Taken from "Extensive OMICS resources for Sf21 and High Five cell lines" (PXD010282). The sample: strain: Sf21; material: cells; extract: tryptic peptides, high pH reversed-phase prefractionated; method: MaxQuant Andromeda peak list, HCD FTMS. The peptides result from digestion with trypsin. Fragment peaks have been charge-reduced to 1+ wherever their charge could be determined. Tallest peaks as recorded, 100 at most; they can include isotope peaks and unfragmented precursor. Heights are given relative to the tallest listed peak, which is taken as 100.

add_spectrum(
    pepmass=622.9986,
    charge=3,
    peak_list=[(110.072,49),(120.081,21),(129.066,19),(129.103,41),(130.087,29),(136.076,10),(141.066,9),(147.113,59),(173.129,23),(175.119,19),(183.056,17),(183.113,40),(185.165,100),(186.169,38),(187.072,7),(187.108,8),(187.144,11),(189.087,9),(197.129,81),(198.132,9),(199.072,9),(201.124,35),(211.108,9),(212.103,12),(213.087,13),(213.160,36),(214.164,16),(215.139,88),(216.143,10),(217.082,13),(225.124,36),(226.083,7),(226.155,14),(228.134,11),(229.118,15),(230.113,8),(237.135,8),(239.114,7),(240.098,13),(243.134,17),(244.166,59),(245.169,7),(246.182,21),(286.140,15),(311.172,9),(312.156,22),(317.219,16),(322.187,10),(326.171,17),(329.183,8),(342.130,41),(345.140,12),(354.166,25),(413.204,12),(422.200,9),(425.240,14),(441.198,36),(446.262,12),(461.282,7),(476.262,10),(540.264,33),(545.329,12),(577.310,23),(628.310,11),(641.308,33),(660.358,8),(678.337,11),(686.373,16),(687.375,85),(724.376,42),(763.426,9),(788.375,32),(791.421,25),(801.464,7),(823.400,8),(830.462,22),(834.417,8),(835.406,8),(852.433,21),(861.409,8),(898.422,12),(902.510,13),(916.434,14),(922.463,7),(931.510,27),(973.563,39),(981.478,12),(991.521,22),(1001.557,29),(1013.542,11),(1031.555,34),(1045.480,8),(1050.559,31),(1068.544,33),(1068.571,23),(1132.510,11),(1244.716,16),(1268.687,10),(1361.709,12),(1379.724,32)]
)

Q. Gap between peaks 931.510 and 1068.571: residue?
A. With a residue mass of 137.059, histidine (H) matches the gap of 137.061.

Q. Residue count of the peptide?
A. 17 residues long.

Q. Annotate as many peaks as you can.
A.
147.113	y1
246.182	y2
317.219	y3
446.262	y4
545.329	y5
660.358	y6
830.462	y8
931.510	y9
1068.571	y10
1268.687	y12
243.134	b2
129.103	y1-H2O
130.087	y1-NH3
1050.559	y10-H2O
1379.724	y13-NH3
225.124	b2-H2O
354.166	b3-H2O
852.433	b16-NH3(2+)
215.139	a2
286.140	int(GID)
311.172	int(VQT-H2O)
329.183	int(VQT)
110.072	imm. H
216.143	a2 13C

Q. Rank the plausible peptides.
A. ELEVQTVHTGIDVEAVK
ID confidence: 99%